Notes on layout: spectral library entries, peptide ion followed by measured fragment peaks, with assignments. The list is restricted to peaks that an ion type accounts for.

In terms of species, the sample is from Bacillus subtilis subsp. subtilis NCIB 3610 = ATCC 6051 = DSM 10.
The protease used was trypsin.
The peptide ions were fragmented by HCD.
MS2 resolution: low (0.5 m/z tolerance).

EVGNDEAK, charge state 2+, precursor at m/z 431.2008
201.1|431 "a2"
211.1|239 "b2-H2O"
218.1|340 "y2"
317.3|77 "y6^2+"
329.2|128 "y3-H2O"
347.1|79 "y3"
422.6|304 "parent-H2O^2+"
462.2|260 "y4"
576.2|102 "y5"
633.2|999 "y6"
634.3|277 "y6 isotope"
ID confidence: 99%

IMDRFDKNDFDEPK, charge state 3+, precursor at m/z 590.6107
217.2|303 "a2"
244.1|999 "y2"
341.2|444 "b8^3+"
355.1|304 "y3-H2O"
373.1|121 "y3"
470.2|167 "y4-H2O"
488.2|113 "y4"
510.6|90 "b8^2+"
568.4|179 "b9^2+"
617.3|167 "y5-H2O"
635.2|179 "y5"
699.4|146 "b11^2+"
750.1|255 "y6"
763.2|140 "y12^2+"
764.0|184 "b12^2+"
778.3|170 "b6"
828.7|271 "y13^2+"
864.3|118 "y7"
ID confidence: 99%